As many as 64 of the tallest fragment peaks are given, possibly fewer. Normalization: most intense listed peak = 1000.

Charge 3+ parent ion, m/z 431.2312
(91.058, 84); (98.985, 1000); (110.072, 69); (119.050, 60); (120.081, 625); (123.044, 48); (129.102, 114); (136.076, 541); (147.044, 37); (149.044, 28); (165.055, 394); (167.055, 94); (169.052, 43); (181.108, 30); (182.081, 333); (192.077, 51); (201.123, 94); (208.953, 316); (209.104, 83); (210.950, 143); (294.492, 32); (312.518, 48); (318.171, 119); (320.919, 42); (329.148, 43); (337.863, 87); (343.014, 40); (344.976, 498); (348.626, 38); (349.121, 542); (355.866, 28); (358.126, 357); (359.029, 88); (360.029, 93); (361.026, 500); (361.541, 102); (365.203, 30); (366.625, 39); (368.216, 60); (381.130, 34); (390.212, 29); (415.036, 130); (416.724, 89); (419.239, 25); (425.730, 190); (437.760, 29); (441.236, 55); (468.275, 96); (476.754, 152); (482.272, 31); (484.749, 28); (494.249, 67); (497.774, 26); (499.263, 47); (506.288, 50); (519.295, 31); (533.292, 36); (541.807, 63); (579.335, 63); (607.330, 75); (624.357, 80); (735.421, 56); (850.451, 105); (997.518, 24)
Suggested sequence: AHREIKDIFY (near certain)
PTMs: none; Formula: C60H90N16O16; Calculated mass: 1290.6721 Da; Mass error: -0.2 ppm; Bonds covered: 8 of 9; From protein: Lanosterol 14-alpha demethylase (CYP51A1, Q16850); Residues: 262-271; Species: Homo sapiens
Annotated peaks: 182.081 [y1]; 329.148 [y2]; 209.104 [b2]; 365.203 [b3]; 494.249 [b4]; 607.330 [b5]; 735.421 [b6]; 368.216 [b6 2+]; 850.451 [b7]; 425.730 [b7 2+]; 482.272 [b8 2+]; 533.292 [y8-H2O 2+]; 416.724 [b7-H2O 2+]; 181.108 [a2]; 579.335 [a5]; 110.072 [imm H]; 120.081 [imm F]; 136.076 [imm Y]

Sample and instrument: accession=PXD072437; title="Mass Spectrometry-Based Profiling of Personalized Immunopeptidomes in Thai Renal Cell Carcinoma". This sample is of Homo sapiens origin. The sample: material: kidney tumour tissue; clinical group: renal cell carcinoma; extract: HLA class I immunopeptides (W6/32 immunoprecipitation); fraction: 3. Digestion enzyme: none used. Recorded on Q Exactive HF.